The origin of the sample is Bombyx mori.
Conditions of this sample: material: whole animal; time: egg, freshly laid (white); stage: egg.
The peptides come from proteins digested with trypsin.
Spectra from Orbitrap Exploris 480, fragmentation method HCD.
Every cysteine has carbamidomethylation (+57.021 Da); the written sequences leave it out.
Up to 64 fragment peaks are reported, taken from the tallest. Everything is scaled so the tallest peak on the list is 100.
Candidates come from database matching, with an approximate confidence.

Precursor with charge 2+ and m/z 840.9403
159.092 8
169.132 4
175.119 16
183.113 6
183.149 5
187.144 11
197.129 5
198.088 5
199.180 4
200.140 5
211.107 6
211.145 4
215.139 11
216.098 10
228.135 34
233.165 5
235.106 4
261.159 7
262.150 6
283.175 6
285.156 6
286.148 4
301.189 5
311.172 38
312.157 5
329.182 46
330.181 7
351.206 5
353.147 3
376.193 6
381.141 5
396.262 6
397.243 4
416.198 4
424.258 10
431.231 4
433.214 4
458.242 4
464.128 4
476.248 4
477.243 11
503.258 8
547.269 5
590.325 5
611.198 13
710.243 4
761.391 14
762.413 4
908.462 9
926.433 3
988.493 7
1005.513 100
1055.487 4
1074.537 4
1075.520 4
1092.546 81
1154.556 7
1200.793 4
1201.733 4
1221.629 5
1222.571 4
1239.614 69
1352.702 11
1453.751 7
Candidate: LNTLFSPFGNITNSR
How sure: near certain, 99%
Could also be: none close
Chemical formula: C75H117N21O23; Explained intensity: 80%; Backbone bonds with an ion: 12 of 14; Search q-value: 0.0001; From protein: RRM domain-containing protein (A0A8R2R432); Organism: Bombyx mori
Assignments:
159.092 8 ?
169.132 4 ?
175.119 16 y1
183.113 6 ?
183.149 5 ?
187.144 11 int. TL-CO
197.129 5 int. TL-H2O
198.088 5 int. NT-H2O
199.180 4 ?
200.140 5 a2
211.107 6 b2-NH3
211.145 4 ?
215.139 11 int. TL
216.098 10 int. NT
228.135 34 b2
233.165 5 int. LF-CO
235.106 4 int. FS
261.159 7 int. LF
262.150 6 y2
283.175 6 ?
285.156 6 int. GNI
286.148 4 ?
301.189 5 a3
311.172 38 b3-H2O
312.157 5 b3-NH3
329.182 46 b3
330.181 7 ?
351.206 5 ?
353.147 3 ?
376.193 6 y3
381.141 5 ?
396.262 6 ?
397.243 4 ?
416.198 4 ?
424.258 10 b4-H2O
431.231 4 ?
433.214 4 ?
458.242 4 ?
464.128 4 ?
476.248 4 int. NTLF
477.243 11 y4
503.258 8 y9++
547.269 5 ?
590.325 5 y5
611.198 13 ?
710.243 4 ?
761.391 14 y7
762.413 4 ?
908.462 9 y8
926.433 3 ?
988.493 7 y9-NH3
1005.513 100 y9
1055.487 4 ?
1074.537 4 b10-NH3
1075.520 4 y10-NH3
1092.546 81 y10
1154.556 7 ?
1200.793 4 ?
1201.733 4 ?
1221.629 5 ?
1222.571 4 ?
1239.614 69 y11
1352.702 11 y12
1453.751 7 y13